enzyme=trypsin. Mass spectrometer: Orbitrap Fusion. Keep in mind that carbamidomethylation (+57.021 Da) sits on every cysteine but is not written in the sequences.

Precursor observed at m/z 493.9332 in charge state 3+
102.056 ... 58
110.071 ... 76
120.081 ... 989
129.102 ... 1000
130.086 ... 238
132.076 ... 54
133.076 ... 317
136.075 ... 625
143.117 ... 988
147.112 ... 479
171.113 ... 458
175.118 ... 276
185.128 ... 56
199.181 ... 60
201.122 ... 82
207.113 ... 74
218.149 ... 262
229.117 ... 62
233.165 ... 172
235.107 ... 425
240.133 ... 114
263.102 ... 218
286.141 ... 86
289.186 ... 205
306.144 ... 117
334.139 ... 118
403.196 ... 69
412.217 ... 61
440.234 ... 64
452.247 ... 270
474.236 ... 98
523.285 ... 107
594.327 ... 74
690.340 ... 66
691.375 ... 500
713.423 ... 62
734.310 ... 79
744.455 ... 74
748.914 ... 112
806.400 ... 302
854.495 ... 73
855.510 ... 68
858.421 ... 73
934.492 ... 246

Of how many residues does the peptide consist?
Its length is 14 residues.

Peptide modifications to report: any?
No, none to report.

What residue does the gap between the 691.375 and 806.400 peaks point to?
The gap comes to 115.025. The residue that fits is aspartate (D), residue mass 115.027.

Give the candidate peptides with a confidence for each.
VADFIKDPAAYAAK (99%)

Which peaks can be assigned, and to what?
147.112 y1 | 218.149 y2 | 289.186 y3 | 452.247 y4 | 523.285 y5 | 594.327 y6 | 691.375 y7 | 806.400 y8 | 934.492 y9 | 171.113 b2 | 286.141 b3 | 129.102 y1-H2O | 130.086 y1-NH3 | 201.122 y2-NH3 | 143.117 a2 | 207.113 int(AY-CO) | 235.107 int(AY) | 240.133 int(PAA) | 263.102 int(DF) | 306.144 int(AAY) | 334.139 int(ADF) | 403.196 int(PAAY) | 412.217 int(KDPA) | 474.236 int(PAAYA) | 120.081 imm F | 136.075 imm Y

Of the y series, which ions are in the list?
y1, y2, y3, y4, y5, y6, y7, y8 and y9.

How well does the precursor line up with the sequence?
The calculated m/z comes out at 493.9329, for an error of +0.6 ppm.

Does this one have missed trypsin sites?
Cleavage was missed after K6, for a total of 1.